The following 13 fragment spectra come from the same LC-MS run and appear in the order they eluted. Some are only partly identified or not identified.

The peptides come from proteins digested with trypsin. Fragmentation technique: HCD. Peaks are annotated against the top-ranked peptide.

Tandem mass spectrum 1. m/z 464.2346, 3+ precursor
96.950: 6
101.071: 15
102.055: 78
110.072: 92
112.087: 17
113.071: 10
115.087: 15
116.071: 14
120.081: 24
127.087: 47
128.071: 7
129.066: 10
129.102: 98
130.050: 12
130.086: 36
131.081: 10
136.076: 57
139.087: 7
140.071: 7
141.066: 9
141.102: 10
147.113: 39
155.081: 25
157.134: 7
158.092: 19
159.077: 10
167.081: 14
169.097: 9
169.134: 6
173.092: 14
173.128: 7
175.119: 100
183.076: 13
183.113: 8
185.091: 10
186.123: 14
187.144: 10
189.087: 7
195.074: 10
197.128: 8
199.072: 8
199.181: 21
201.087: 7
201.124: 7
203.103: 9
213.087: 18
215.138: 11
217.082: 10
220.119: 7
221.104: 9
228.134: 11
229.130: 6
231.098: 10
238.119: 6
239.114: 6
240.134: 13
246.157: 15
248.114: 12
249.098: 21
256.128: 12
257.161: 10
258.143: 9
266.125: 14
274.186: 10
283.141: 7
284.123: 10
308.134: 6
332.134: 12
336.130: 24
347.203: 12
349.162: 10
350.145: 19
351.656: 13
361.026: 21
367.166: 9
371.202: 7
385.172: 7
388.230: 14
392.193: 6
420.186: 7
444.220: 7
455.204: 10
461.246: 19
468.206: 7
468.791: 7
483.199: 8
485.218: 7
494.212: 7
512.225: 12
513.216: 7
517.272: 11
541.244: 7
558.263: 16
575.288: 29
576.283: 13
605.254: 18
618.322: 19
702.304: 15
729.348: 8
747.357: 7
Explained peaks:
175.119 y1+ +R
246.157 y2+ +A
347.203 y3+ +T
461.246 y4+ +N
575.288 y5+ +N
201.087 b2+ +EA
158.092 y1-NH3+
229.130 y2-NH3+
444.220 y4-NH3+
558.263 y5-NH3+
183.076 b2-H2O+
284.123 b3-H2O+
102.055 a1+
173.092 a2+
112.087 imm(R-NH3)
Ranked matches:
#1 EATK(carb)ETLNNTAR	0.40
#2 anything else	0.60

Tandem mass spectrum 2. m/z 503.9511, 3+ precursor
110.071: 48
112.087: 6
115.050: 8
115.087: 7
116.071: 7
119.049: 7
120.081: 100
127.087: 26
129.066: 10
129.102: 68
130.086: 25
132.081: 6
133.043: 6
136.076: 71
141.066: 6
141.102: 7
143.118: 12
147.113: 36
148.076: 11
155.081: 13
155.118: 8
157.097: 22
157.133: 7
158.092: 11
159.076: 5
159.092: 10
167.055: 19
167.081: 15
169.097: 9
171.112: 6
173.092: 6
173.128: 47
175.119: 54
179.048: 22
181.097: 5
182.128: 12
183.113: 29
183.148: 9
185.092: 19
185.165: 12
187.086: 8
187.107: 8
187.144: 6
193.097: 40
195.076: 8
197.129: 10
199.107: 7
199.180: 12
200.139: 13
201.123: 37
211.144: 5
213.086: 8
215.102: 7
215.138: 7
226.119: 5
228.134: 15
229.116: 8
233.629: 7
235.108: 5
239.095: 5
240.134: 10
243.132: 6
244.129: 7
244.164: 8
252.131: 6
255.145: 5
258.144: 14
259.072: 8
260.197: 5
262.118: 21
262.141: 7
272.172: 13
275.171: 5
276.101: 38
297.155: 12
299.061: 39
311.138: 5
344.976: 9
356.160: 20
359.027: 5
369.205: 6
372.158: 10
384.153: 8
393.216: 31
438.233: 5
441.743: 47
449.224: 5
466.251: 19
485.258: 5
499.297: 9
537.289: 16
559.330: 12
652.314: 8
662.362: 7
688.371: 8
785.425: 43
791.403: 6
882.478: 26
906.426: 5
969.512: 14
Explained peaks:
175.119 y1+ +R
559.330 y4+ +K(cam)QA
688.371 y5+ +E
785.425 y6+ +P
393.216 y6++
882.478 y7+ +P
441.743 y7++
969.512 y8+ +S
485.258 y8++
115.050 b2+ +GG
228.134 b3+ +L
158.092 y1-NH3+
297.155 b4-H2O+
200.139 a3+
112.087 imm(R-NH3)
Ranked matches:
#1 GGLSIISPPEK(cam)QAR	0.70
#2 anything else	0.30

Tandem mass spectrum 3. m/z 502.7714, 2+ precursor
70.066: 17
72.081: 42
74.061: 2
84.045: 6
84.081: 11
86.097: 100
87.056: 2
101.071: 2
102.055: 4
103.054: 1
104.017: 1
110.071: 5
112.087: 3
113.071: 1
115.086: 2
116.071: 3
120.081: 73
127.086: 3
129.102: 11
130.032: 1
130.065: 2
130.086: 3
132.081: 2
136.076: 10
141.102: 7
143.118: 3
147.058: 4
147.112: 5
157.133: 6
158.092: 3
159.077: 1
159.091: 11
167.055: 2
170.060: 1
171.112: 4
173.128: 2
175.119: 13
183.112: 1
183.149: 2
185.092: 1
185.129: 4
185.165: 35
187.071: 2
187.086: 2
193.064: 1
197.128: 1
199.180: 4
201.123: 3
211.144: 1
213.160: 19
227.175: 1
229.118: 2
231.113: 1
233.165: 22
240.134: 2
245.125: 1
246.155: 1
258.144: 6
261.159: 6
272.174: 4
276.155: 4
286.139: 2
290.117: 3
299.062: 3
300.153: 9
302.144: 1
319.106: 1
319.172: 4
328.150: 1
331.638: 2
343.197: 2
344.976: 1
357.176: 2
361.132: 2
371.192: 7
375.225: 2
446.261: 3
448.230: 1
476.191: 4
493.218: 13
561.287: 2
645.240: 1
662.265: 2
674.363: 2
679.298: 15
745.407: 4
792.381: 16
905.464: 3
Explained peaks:
175.119 y1+ +R
319.172 y3+ +GS
493.218 y4+ +C(pam)
679.298 y5+ +W
792.381 y6+ +L
905.464 y7+ +L
213.160 b2+ +VL
158.092 y1-NH3+
245.125 y2-NH3+
302.144 y3-NH3+
476.191 y4-NH3+
662.265 y5-NH3+
331.638 y5-NH3++
185.165 a2+
199.180 LL-CO internal
227.175 LL internal
319.106 C(pam)GS internal
361.132 WC(pam) internal
72.081 imm(V)
86.097 imm(L/I)
112.087 imm(R-NH3)
159.091 imm(W)
Ranked matches:
#1 VLLWC(pam)GSR	0.90
Modifications: propionamide on C5 | Molecular formula: C45H73N13O11S | Precursor error: +0.9 ppm | Share of listed intensity explained: 49% | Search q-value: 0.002

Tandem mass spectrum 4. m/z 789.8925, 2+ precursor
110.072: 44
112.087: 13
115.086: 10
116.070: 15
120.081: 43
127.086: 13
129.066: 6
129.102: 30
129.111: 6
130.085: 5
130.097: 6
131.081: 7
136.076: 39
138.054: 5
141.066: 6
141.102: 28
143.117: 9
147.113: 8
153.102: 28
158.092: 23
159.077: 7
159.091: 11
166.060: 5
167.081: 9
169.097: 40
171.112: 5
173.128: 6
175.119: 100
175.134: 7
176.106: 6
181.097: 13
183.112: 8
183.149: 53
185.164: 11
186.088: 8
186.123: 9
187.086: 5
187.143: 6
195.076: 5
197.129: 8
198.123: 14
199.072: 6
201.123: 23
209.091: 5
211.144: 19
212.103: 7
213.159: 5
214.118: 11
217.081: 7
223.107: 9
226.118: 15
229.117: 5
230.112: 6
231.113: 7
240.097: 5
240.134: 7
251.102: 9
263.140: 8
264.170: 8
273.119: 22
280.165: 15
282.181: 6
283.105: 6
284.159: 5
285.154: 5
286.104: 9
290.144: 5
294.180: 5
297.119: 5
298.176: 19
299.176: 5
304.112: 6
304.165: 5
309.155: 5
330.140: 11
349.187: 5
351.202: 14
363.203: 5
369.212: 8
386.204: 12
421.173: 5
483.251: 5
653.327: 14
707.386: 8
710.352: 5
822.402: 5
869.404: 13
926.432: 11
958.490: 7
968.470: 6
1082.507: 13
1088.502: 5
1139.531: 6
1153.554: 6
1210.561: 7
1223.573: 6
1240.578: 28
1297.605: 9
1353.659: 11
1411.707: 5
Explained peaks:
175.119 y1+ +R
290.144 y2+ +D
653.327 y5+ +SYL
869.404 y7+ +SE
968.470 y8+ +V
1082.507 y9+ +N
1153.554 y10+ +A
1240.578 y11+ +S
1353.659 y12+ +L
129.066 b1+ +(cam)-A
226.118 b2+ +P
158.092 y1-NH3+
273.119 y2-NH3+
386.204 y3-NH3+
1223.573 y11-NH3+
198.123 a2+
280.165 PLS-H2O internal
285.154 ANV internal
286.104 SES-H2O internal
298.176 PLS internal
304.112 SES internal
369.212 PLSA internal
112.087 imm(R-NH3)
136.076 imm(Y)
Ranked matches:
#1 (cam)-APLSANVSESYLDR	0.35
#2 anything else	0.65

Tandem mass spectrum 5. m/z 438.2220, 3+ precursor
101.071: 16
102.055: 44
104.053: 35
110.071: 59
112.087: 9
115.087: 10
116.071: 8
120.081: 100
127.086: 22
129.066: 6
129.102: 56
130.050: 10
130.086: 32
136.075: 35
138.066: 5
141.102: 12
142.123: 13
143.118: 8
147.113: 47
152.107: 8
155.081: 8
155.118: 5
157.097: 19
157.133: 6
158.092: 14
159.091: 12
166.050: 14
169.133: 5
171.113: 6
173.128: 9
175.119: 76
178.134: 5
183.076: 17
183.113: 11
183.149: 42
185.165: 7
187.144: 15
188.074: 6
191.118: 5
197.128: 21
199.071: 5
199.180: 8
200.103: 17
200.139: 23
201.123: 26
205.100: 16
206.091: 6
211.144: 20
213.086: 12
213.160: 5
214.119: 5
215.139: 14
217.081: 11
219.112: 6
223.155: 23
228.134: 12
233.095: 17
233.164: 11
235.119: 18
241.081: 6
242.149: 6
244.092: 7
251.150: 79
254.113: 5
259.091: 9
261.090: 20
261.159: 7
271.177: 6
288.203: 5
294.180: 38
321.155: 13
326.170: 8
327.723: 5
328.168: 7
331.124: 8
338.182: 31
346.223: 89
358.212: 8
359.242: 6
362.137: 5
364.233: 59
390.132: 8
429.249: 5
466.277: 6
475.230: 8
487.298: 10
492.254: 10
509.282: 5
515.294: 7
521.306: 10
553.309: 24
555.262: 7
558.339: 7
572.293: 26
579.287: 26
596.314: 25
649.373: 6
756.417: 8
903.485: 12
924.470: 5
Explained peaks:
175.119 y1+ +R
338.182 y2+ +Y
509.282 y3+ +K(carb)
596.314 y4+ +S
215.139 b2+ +LT
158.092 y1-NH3+
321.155 y2-NH3+
492.254 y3-NH3+
579.287 y4-NH3+
197.128 b2-H2O+
328.168 b3-H2O+
187.144 a2+
102.055 imm(E)
104.053 imm(M)
112.087 imm(R-NH3)
136.075 imm(Y)
Ranked matches:
#1 LTMEEISK(carb)YR	0.90
Modifications: carbamylation on K8 | Molecular formula: C56H93N15O19S | Precursor error: -3.9 ppm | Share of listed intensity explained: 22% | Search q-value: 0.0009

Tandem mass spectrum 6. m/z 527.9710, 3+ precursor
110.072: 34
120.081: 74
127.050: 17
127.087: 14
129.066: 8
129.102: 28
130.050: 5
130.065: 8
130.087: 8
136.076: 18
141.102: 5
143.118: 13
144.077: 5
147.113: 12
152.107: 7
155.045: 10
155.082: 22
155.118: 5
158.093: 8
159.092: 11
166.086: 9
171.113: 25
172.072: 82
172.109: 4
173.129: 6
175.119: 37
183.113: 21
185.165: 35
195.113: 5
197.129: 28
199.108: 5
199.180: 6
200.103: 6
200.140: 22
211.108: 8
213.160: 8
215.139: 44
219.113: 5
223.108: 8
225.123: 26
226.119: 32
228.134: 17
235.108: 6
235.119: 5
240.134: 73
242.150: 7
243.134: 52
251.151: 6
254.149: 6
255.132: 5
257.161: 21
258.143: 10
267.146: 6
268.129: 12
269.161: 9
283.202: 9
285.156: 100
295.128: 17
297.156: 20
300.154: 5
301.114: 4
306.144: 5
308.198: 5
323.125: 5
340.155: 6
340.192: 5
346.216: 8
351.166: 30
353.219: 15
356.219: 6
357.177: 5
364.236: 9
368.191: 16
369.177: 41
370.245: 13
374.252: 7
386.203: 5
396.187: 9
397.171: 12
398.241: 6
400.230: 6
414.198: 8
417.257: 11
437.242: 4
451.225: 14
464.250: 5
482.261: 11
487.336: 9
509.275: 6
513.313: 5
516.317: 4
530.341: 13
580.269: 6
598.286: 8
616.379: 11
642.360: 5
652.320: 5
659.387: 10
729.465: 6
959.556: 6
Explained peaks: nothing assigned
Ranked matches: not identified

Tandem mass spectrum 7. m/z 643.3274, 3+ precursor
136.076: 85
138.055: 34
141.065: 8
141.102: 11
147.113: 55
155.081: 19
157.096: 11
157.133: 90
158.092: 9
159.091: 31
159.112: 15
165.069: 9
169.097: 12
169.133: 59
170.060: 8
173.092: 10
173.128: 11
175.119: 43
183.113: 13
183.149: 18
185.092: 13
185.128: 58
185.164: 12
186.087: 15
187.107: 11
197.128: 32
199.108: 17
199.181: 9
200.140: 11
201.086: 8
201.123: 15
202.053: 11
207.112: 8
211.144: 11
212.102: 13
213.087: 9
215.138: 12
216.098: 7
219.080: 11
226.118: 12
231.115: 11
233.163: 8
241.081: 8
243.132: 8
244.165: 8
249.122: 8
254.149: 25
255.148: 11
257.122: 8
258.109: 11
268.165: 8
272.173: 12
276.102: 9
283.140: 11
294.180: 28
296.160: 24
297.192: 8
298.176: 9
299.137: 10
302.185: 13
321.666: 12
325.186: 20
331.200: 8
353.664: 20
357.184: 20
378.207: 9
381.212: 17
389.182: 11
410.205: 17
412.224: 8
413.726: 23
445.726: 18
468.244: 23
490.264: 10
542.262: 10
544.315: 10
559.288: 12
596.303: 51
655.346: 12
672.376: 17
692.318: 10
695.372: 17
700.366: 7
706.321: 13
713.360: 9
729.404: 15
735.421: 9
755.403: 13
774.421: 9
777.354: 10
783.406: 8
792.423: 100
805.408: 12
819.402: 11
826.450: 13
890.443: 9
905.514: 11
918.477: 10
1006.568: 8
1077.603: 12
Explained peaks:
147.113 y1+ +K
294.180 y2+ +F
381.212 y3+ +S
468.244 y4+ +S
596.303 y6+ +GA
695.372 y7+ +V
792.423 y8+ +P
905.514 y9+ +L
185.128 b2+ +LA
777.354 b6+
774.421 y8-H2O+
157.133 a2+
216.098 GAS internal
254.149 PVG internal
325.186 PVGA internal
Ranked matches:
#1 LAMQE(cam)FM(ox)VLPVGASSFK	0.55
#2 LAM(cam)QEFM(ox)VLPVGASSFK	0.10
#3 anything else	0.35

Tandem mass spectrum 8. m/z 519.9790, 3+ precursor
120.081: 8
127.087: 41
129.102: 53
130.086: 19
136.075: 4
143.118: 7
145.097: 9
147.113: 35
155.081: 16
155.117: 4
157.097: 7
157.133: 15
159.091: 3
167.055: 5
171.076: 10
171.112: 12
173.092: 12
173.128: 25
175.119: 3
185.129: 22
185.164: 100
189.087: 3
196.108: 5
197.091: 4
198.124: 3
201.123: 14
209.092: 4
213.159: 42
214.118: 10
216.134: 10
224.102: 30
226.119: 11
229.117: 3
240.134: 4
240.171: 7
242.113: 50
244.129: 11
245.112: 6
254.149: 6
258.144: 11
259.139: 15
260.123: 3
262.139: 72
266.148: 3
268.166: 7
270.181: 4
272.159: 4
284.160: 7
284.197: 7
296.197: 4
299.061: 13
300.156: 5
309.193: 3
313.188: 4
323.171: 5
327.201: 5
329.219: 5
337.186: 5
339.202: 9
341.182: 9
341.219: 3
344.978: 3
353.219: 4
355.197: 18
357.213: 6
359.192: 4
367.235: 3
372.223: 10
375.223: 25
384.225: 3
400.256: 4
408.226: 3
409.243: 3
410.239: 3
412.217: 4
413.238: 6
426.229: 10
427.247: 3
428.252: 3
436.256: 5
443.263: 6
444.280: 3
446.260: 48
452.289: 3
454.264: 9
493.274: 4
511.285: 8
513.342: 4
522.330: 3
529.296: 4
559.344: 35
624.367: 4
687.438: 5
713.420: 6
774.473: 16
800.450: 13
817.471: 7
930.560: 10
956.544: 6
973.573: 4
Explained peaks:
147.113 y1+ +K
262.139 y2+ +D
375.223 y3+ +I
446.260 y4+ +A
559.344 y5+ +I
817.471 y7+ +SK(carb)
409.243 y7++
973.573 y9+ +GV
213.159 b2+ +IV
284.197 b3+ +A
129.102 y1-H2O+
130.086 y1-NH3+
244.129 y2-H2O+
245.112 y2-NH3+
357.213 y3-H2O+
428.252 y4-H2O+
713.420 y6-NH3+
800.450 y7-NH3+
956.544 y9-NH3+
367.235 b4-H2O+
454.264 b5-H2O+
624.367 b7-H2O+
185.164 a2+
143.118 VA-CO internal
145.097 AT-CO internal
155.081 AT-H2O internal
157.097 GV internal
157.133 IA-CO internal
171.076 TS-H2O internal
171.112 VA internal
173.092 AT internal
173.128 SL-CO internal
185.129 IA internal
189.087 TS internal
201.123 SL internal
229.117 ID internal
240.134 SLG-H2O internal
242.113 ATS-H2O internal
254.149 VAT-H2O internal
258.144 SLG internal
259.139 SK(carb) internal
260.123 ATS internal
270.181 LGV internal
272.159 VAT internal
300.156 AID internal
359.192 VATS internal
372.223 SK(carb)I internal
413.238 IAID internal
443.263 SK(carb)IA internal
Ranked matches:
#1 IVATSLGVSK(carb)IAIDK	0.90
Modifications: carbamylation on K10 | Molecular formula: C69H124N18O22 | Precursor error: +0.9 ppm | Share of listed intensity explained: 69%

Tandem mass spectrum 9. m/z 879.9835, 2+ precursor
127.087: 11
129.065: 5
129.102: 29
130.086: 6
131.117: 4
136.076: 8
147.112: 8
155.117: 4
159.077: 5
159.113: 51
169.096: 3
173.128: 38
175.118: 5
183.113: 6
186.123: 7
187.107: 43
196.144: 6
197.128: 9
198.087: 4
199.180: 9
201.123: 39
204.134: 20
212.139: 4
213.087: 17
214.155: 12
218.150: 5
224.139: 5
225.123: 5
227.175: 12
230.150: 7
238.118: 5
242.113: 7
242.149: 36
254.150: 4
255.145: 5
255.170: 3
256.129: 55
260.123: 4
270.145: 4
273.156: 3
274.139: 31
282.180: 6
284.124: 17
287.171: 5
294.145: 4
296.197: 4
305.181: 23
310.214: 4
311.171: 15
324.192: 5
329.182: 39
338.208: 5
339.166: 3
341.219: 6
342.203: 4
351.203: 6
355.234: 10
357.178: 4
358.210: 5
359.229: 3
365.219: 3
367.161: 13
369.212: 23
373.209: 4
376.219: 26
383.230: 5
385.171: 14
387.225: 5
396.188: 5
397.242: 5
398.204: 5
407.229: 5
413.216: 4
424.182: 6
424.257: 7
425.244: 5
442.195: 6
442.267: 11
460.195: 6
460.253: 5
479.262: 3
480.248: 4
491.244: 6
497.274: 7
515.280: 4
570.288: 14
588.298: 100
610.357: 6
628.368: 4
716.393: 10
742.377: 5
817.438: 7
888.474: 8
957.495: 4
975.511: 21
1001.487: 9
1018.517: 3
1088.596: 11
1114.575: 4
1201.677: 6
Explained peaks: nothing assigned
Ranked matches: unidentified

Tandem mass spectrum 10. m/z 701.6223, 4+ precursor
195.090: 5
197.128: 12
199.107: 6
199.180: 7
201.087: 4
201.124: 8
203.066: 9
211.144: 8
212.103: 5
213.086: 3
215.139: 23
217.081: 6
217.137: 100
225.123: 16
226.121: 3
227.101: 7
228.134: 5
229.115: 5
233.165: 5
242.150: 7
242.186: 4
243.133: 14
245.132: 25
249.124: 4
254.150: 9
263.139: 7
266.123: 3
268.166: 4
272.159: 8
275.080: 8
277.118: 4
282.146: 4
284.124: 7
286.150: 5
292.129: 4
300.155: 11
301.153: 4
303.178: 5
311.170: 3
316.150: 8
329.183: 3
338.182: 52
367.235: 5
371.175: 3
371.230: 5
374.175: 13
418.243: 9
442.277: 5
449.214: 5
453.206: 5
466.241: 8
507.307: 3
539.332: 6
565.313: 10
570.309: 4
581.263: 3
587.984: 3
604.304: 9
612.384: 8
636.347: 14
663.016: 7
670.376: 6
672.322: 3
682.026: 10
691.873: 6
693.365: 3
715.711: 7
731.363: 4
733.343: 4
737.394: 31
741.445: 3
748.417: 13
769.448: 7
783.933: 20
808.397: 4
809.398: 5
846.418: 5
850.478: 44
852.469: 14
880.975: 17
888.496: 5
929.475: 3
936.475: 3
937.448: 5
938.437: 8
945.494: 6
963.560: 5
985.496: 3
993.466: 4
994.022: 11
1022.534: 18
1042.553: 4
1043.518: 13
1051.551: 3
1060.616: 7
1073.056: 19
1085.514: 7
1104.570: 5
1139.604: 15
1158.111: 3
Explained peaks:
418.243 y4+
604.304 y6+ +GE
733.343 y7+ +E
945.494 y9+ +VL
1042.553 y10+ +P
1139.604 y11+ +P
570.309 y11++
691.873 y13++ +SR
748.417 y14++ +L
783.933 y15++ +A
852.469 y16++ +H
880.975 y17++ +G
994.022 y19++ +PE
663.016 y19+++
1022.534 y20++ +G
682.026 y20+++
1073.056 y21++ +T
715.711 y21+++
1158.111 y23++ +GI
245.132 b2+ +MI
374.175 b3+ +E
217.137 a2+
254.150 GIT-H2O internal
266.123 GHA internal
272.159 GIT internal
282.146 ELG-H2O internal
284.124 GPE internal
300.155 ELG internal
329.183 GITG internal
Ranked matches:
#1 MIELGITGPEGHALSRPPVLEGEATAR as its M+2 isotope	0.99
Modifications: none | Molecular formula: C121H201N35O39S | Share of listed intensity explained: 41% | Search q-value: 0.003

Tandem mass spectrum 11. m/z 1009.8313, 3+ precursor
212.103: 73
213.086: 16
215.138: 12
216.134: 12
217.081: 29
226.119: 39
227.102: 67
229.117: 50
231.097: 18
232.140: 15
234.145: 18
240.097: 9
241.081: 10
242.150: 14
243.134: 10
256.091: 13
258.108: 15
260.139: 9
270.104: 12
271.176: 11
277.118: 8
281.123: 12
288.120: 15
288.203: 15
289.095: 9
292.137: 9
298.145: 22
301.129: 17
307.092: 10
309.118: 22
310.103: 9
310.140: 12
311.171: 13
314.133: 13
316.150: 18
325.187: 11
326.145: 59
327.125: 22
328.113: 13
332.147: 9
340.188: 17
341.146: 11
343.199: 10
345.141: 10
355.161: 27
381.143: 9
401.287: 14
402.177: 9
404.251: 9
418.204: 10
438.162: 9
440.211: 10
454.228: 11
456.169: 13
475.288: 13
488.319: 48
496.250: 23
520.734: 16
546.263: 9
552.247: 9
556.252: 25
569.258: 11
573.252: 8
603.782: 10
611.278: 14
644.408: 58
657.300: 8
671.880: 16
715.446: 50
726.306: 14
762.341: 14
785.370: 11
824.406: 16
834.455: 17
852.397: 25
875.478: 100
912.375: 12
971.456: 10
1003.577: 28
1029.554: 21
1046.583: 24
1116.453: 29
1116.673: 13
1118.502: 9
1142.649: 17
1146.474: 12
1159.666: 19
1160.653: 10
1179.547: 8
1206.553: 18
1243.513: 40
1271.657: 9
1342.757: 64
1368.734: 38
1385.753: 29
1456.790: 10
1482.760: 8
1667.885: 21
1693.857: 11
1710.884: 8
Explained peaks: nothing assigned
Ranked matches: no confident match

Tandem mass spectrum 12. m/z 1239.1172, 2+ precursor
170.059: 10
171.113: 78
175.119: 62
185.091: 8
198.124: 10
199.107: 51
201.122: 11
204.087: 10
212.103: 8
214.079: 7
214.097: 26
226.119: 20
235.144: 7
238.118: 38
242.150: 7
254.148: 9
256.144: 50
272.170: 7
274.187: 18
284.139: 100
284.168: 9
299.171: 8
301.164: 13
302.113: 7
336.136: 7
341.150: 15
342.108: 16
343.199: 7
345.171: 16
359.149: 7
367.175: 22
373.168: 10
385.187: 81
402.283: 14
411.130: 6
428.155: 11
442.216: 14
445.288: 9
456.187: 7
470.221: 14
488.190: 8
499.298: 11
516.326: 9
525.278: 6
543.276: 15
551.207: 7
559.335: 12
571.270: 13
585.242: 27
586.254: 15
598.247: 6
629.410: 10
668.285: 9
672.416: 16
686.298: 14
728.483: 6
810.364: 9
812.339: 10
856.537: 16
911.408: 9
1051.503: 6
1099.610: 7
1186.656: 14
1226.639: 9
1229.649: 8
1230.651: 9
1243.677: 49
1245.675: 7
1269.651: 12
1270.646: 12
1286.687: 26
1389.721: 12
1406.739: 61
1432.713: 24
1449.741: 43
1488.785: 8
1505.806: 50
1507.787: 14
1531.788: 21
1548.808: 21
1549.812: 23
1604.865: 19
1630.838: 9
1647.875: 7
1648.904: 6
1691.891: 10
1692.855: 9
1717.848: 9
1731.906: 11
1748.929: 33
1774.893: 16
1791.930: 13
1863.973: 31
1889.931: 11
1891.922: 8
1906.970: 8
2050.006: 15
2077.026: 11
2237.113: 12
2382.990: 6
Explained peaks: nothing assigned
Ranked matches: no confident match

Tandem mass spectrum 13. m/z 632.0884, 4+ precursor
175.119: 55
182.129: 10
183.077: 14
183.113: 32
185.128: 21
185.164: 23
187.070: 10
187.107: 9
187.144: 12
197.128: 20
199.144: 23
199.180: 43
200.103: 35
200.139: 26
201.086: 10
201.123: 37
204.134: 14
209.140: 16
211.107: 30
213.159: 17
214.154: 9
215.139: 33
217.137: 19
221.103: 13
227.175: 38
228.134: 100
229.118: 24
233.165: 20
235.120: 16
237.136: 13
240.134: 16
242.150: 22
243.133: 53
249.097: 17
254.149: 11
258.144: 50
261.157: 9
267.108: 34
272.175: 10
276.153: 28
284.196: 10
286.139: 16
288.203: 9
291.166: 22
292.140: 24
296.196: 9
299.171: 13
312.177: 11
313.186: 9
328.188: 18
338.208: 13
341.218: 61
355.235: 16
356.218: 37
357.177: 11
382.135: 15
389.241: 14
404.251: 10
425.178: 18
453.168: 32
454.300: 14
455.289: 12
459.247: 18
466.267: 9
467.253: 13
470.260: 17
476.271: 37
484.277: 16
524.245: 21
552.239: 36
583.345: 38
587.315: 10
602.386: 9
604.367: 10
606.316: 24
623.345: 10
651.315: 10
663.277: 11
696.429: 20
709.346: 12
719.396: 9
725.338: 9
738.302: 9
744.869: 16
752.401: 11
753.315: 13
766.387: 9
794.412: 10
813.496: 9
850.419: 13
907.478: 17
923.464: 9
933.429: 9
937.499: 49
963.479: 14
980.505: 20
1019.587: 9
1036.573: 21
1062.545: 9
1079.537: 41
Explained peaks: nothing assigned
Ranked matches: unassigned